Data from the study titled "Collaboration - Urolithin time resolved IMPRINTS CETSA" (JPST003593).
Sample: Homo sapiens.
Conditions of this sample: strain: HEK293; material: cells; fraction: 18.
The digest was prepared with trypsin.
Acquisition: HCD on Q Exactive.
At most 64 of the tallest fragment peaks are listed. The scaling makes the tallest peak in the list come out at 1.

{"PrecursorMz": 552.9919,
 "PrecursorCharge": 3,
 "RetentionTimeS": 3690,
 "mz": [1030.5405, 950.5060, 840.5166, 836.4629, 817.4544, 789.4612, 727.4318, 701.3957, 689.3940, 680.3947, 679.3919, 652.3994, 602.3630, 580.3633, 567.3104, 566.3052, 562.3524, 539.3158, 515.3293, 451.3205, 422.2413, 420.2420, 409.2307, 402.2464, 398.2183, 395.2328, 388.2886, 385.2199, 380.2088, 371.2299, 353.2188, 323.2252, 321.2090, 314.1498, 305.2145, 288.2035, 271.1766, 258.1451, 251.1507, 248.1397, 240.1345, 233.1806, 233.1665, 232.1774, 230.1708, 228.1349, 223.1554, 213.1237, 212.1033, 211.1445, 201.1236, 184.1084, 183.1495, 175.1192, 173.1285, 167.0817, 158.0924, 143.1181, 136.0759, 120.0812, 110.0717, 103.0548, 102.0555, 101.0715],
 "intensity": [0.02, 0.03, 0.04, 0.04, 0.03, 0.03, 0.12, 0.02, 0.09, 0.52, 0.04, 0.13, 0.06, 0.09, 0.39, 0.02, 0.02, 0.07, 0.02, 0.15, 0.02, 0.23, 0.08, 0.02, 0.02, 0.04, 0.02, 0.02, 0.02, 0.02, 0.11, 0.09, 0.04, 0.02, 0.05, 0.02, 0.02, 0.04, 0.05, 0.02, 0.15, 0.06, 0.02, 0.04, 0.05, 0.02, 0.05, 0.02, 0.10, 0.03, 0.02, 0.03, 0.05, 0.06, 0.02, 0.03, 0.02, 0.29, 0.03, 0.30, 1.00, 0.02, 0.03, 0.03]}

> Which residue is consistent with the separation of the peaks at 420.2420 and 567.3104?
Delta = 147.0684; match: phenylalanine (F) (residue mass 147.0684).

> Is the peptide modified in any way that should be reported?
Yes (a TMTpro tag on the N-terminus and a TMTpro tag on K8).

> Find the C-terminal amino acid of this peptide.
K (lysine).

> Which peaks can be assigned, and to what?
451.3205: y1
580.3633: y2
727.4318: y3
840.5166: y4
420.2420: b1
567.3104: b2
680.3947: b3
817.4544: b4
409.2307: b4^2
562.3524: y2-18
652.3994: a3
789.4612: a4
223.1554: int. LH-28
251.1507: int. LH
398.2183: int. FLH
102.0555: imm. E
110.0717: imm. H
120.0812: imm. F
305.2145: cleaved tag

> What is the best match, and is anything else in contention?
1. (tmtpro)-DFLHLFEK(tmtpro), probability 99%

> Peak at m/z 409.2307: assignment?
The ion b4^2 accounts for m/z 409.2307: the first 4 residues (DFLH), charge 2+.

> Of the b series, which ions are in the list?
b1, b2, b3 and b4.

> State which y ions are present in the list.
y1, y2, y3 and y4.

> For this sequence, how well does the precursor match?
That is an error of +0.4 ppm, since the calculated m/z is 552.9917.